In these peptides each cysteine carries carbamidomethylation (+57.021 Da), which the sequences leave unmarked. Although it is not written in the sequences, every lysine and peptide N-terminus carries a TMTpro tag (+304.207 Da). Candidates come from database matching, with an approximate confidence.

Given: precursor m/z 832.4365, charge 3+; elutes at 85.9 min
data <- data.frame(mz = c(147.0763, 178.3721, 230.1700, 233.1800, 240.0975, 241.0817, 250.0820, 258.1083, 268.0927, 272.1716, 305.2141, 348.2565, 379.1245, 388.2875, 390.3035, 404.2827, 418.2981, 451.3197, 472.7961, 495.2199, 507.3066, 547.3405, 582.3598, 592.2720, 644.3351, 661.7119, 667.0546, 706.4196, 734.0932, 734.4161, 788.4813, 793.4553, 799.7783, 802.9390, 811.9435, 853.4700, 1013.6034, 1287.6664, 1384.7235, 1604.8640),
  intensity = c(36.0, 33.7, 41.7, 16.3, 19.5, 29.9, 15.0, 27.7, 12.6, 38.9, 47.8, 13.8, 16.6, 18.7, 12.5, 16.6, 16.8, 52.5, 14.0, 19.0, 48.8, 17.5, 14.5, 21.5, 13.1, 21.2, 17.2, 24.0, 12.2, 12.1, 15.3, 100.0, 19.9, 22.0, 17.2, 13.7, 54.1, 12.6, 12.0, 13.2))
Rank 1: IELQRS(ph)PPPNADPNMK [0.99]
Mods: phosphorylation on S6
Monoisotopic mass: 2494.2900 Da
Precursor error: -0.9 ppm
Backbone bonds with an ion: 9 of 15
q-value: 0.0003
Taxon: Mus musculus
Precursor neutral mass: 2494.288 Da
Assigned peaks: 793.4553 y4, 1013.6034 b6-98, 451.3197 y1, 507.3066 b6-98^2+, 305.2141 intact tag, 802.9390 b12-98^2+, 592.2720 int(PPPNAD), 799.7783 precursor-98^3+, 495.2199 int(PPNAD), 547.3405 b2, 418.2981 b1, 788.4813 b4, 582.3598 y2, 472.7961 b5^2+, 1604.8640 b12-98, 644.3351 y9^2+, 1287.6664 y9, 390.3035 a1, 1384.7235 y10

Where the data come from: The sample comes from Mus musculus. Experimental condition: material: pancreas tissue; extract: phosphopeptide enrichment (Fe-NTA). The protein sample was treated with trypsin for digestion. Run on Orbitrap Fusion Lumos, fragmented with HCD.